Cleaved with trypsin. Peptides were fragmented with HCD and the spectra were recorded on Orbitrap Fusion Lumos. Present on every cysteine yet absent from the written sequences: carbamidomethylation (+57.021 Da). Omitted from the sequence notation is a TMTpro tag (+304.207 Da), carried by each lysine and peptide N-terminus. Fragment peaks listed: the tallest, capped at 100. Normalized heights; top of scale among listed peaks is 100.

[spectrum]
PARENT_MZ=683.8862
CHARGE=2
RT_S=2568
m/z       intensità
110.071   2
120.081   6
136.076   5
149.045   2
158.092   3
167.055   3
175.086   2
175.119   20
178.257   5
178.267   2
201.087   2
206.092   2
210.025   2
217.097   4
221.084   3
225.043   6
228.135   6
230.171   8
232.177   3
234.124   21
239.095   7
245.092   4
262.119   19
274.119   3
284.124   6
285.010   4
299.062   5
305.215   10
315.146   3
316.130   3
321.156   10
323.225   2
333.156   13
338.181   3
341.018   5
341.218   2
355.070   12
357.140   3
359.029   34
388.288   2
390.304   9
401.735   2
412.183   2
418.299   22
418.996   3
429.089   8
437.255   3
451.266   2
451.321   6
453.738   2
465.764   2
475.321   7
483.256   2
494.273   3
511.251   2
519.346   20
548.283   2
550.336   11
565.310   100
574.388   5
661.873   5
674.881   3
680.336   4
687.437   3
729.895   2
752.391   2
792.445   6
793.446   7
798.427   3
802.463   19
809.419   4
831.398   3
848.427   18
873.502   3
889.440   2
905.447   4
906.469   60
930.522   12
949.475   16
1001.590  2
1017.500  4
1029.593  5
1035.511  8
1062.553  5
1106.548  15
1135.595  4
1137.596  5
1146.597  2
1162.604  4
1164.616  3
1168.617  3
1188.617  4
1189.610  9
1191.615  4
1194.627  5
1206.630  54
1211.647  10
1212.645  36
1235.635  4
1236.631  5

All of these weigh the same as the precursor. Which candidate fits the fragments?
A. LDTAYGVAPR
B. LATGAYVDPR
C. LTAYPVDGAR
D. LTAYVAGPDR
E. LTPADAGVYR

E, peptide LTPADAGVYR.

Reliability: firm
Matched peaks: 175.119 y1+ | 338.181 y2+ | 437.255 y3+ | 494.273 y4+ | 565.310 y5+ | 680.336 y6+ | 848.427 y8+ | 949.475 y9+ | 418.299 b1+ | 519.346 b2+ | 687.437 b4+ | 802.463 b5+ | 873.502 b6+ | 930.522 b7+ | 1029.593 b8+ | 158.092 y1-NH3+ | 321.156 y2-NH3+ | 548.283 y5-NH3+ | 831.398 y8-NH3+ | 390.304 a1+ | 1001.590 a8+ | 674.881 parent-H2O++ | 228.135 internal-AGV | 284.124 internal-PAD | 412.183 internal-PADAG | 511.251 internal-PADAGV | 136.076 imm(Y) | 305.215 whole tag